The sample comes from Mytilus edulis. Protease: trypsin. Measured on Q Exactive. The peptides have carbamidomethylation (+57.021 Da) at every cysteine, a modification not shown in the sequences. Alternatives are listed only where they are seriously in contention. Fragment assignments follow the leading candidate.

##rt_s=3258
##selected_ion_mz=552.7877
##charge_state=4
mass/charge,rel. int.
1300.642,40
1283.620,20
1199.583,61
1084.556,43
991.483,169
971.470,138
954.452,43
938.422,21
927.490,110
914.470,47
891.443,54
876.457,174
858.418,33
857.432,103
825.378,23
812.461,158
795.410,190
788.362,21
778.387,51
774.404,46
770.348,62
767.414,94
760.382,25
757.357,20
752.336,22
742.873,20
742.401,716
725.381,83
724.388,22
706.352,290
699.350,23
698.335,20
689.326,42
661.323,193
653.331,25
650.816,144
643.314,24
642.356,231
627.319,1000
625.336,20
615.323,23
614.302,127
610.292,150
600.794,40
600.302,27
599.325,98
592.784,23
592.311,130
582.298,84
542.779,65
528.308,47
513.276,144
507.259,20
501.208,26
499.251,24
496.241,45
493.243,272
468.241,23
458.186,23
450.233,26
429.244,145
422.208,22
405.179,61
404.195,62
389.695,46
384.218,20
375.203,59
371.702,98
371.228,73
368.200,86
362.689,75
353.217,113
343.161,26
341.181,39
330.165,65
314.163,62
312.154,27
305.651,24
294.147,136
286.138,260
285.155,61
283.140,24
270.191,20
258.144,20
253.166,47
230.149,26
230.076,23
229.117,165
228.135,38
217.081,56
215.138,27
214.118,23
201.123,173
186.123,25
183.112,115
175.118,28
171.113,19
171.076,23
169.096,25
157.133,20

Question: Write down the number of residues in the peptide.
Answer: 19 amino acid residues.

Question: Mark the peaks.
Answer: 375.203 y3 +PMK; 742.401 y6 +PNR; 371.702 y6++; 857.432 y7 +D; 971.470 y8 +N; 1084.556 y9 +L; 542.779 y9++; 1199.583 y10 +D; 600.302 y10++; 1300.642 y11 +T; 650.816 y11++; 742.873 y13++ +AI; 270.191 b2 +LR; 513.276 b4 +EN; 627.319 b5 +N; 314.163 b5++; 362.689 b6++ +P; 795.410 b7 +A; 725.381 y6-NH3; 954.452 y8-NH3; 1283.620 y11-NH3; 253.166 b2-NH3; 610.292 b5-NH3; 305.651 b5-NH3++; 706.352 b6-H2O; 778.387 b7-NH3; 389.695 b7-NH3++; 599.325 a5; 767.414 a7; 169.096 internal-PA; 215.138 internal-IT; 217.081 internal-TD; 228.135 internal-LN; 230.076 internal-ND; 283.140 internal-NPA; 312.154 internal-ITD-H2O; 330.165 internal-ITD; 343.161 internal-DLN; 368.200 internal-PNR; 458.186 internal-DLND

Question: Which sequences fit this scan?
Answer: LRENNPAITDLNDPNRPMK
Confidence: 99%
Not ruled out: -
Likely co-fragmented peptide: LDGLNVAQM(+15.99)K/2 at m/z 552.79, with 229.117 b2; 286.138 b3; 294.147 y2; 422.208 y3; 493.243 y4; 592.311 y5; 876.457 y8; 991.483 y9